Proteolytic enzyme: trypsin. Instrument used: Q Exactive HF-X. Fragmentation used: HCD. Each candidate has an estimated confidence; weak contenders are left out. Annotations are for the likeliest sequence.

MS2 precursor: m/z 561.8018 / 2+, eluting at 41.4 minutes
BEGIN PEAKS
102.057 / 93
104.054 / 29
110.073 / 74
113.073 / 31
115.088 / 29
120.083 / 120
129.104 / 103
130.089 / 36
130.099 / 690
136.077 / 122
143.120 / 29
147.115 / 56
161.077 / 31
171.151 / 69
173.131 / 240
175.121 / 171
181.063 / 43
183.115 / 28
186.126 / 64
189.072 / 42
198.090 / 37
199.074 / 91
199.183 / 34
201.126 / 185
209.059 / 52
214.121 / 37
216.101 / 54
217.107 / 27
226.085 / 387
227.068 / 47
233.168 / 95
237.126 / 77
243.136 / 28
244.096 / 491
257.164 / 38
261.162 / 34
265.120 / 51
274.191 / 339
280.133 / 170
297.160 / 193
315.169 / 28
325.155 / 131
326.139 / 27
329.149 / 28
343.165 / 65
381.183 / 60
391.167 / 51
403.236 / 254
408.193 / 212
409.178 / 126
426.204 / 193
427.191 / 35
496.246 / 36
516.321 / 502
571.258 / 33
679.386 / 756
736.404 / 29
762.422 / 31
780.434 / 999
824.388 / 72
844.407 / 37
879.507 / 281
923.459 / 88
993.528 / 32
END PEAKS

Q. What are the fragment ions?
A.
| m/z | ion |
|---|---|
| 175.121 | y1 |
| 274.191 | y2 |
| 403.236 | y3 |
| 516.321 | y4 |
| 679.386 | y5 |
| 780.434 | y6 |
| 879.507 | y7 |
| 244.096 | b2 |
| 343.165 | b3 |
| 257.164 | y2-NH3 |
| 762.422 | y6-H2O |
| 226.085 | b2-H2O |
| 227.068 | b2-NH3 |
| 325.155 | b3-H2O |
| 326.139 | b3-NH3 |
| 426.204 | b4-H2O |
| 427.191 | b4-NH3 |
| 102.057 | a1 |
| 216.101 | a2 |
| 315.169 | a3 |
| 173.131 | int VT-CO |
| 183.115 | int VT-H2O |
| 186.126 | int NV-CO |
| 201.126 | int VT |
| 214.121 | int NV |
| 237.126 | int TY-CO |
| 243.136 | int IE |
| 265.120 | int TY |
| 136.077 | Y immonium |

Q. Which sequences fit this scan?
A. ENVTYIEVR
Confidence: 99%

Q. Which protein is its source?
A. adenosine deaminase (add, A0A7Z8D1R0, Carnobacterium divergens), residues 95 to 103 (not unique: other genes encoding it, 1).

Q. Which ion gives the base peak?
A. m/z: 780.434 | Ion: y6 | Description: the last 6 residues (TYIEVR), charge 1+

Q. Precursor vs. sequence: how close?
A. By calculation the m/z is 561.7931, which means an error of +15.4 ppm.